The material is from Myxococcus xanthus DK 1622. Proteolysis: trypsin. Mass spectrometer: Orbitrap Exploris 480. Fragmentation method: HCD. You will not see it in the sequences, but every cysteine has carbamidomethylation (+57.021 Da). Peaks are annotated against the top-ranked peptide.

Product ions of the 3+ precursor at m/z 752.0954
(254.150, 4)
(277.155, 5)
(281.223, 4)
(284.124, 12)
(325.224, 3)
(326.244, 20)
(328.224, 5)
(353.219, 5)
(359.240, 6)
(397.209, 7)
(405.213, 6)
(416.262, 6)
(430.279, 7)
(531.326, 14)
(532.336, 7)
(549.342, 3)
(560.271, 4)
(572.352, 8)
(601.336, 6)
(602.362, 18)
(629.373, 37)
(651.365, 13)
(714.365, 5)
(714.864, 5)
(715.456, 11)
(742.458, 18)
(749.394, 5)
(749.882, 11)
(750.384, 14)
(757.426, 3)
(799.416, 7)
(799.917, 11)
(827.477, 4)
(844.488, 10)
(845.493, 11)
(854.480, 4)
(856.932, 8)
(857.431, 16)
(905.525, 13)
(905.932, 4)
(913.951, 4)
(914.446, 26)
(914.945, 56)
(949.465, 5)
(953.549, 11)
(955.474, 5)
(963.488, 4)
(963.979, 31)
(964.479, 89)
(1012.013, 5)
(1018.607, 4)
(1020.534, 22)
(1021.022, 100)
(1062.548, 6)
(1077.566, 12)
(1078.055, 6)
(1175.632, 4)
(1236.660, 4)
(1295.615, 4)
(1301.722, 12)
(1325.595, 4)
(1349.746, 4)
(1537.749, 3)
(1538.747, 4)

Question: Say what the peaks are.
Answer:
m/z 359.240: y3
m/z 416.262: y4
m/z 572.352: y6
m/z 629.373: y7
m/z 742.458: y8
m/z 905.525: y9
m/z 1018.607: y10
m/z 1301.722: y13
m/z 651.365: y13^2
m/z 827.477: y17^2
m/z 277.155: b2
m/z 405.213: b3
m/z 601.336: b5
m/z 854.480: b8
m/z 953.549: b9
m/z 1236.660: b12
m/z 1349.746: b13
m/z 254.150: PVG internal
m/z 284.124: PGE internal
m/z 353.219: VPVG internal
m/z 397.209: PGEL internal
m/z 549.342: PVPVGV internal
m/z 560.271: PGELY internal

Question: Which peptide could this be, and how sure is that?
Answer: YLQPVPVGVPGELYIGGVGLAR - 90%
Probably mixed in: TLIILDGFSLDAPK/2 at m/z 751.92, with b3 328.224, y9 949.465, y10 1062.548, y11 1175.632